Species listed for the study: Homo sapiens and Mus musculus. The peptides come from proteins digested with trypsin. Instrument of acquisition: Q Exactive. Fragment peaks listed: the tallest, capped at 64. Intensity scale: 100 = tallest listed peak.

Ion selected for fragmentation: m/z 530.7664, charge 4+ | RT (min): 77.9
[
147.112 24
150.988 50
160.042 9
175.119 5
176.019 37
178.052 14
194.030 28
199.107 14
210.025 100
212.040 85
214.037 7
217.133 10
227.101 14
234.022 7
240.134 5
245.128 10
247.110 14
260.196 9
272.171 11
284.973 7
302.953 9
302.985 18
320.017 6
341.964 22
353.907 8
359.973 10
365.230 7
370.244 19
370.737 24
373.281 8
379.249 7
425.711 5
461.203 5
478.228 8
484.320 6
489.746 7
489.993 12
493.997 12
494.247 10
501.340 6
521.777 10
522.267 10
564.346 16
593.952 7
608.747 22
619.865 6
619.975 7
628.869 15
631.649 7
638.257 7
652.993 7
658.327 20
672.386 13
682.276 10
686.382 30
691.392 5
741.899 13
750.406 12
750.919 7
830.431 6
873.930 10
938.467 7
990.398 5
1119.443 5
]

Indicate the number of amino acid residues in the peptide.
Length: 17 residues.

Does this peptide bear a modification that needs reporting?
Yes, record carbamidomethylation on C5.

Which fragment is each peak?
[(147.112, "y1 +K"), (260.196, "y2 +L"), (373.281, "y3 +L"), (501.340, "y4 +Q"), (379.249, "y6^2 +QK"), (564.346, "y9^2 +VRD"), (628.869, "y10^2 +E"), (686.382, "y11^2 +D"), (750.406, "y12^2 +Q"), (830.431, "y13^2 +C[Carbamidomethyl]"), (873.930, "y14^2 +S"), (938.467, "y15^2 +E"), (658.327, "y16^3 +P"), (493.997, "y16^4"), (245.128, "b2 +FP"), (461.203, "b4 +ES"), (682.276, "b11^2"), (484.320, "y4-17"), (370.737, "y6-17^2"), (619.865, "y10-18^2"), (741.899, "y12-17^2"), (217.133, "a2"), (370.244, "internal KQL"), (494.247, "y16^4 M+1")]

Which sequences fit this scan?
FPESC[Carbamidomethyl]QDEVRDQKQLLK, very high, 99%